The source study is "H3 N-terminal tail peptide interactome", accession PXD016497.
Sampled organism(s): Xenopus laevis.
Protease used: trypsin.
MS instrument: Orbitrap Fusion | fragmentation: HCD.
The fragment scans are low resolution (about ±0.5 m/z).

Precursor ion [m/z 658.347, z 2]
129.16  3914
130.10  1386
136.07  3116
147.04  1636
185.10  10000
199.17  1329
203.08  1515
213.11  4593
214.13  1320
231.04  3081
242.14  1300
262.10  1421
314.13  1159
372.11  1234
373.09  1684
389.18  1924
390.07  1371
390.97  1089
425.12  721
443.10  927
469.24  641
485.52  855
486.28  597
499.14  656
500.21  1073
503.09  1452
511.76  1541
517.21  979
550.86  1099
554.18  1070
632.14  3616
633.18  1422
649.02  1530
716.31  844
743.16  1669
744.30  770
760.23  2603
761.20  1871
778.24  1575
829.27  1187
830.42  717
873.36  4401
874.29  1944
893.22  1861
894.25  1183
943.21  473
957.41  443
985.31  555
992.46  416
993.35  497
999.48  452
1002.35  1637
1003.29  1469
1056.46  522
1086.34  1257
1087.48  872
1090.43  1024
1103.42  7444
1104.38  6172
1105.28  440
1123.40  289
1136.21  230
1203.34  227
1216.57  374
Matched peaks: 129.16 (y(1)-H2O or y(2)-H2O^2+) | 147.04 (y(1)) | 185.10 (a(2)) | 213.11 (b(2)) | 314.13 (b(3)) | 372.11 (y(3)-NH3) | 389.18 (y(3)) | 425.12 (b(4)-H2O) | 443.10 (b(4)) | 499.14 (y(4)-H2O) | 500.21 (y(4)-NH3) | 517.21 (y(4)) | 632.14 (y(5)) | 633.18 (y(5) M+1) | 760.23 (y(6)) | 873.36 (y(7)) | 874.29 (y(7) M+1) | 985.31 (y(8)-NH3) | 1002.35 (y(8)) | 1103.42 (y(9)) | 1104.38 (y(9) M+1) | 1216.57 (y(10))
Peptide call: VITELQDQNQK (prob. 99%)
Matched intensity: 55%
Bonds covered: 9 of 10
Neutral mass: 1314.679 Da
Residues the ladder does not order: N9-Q10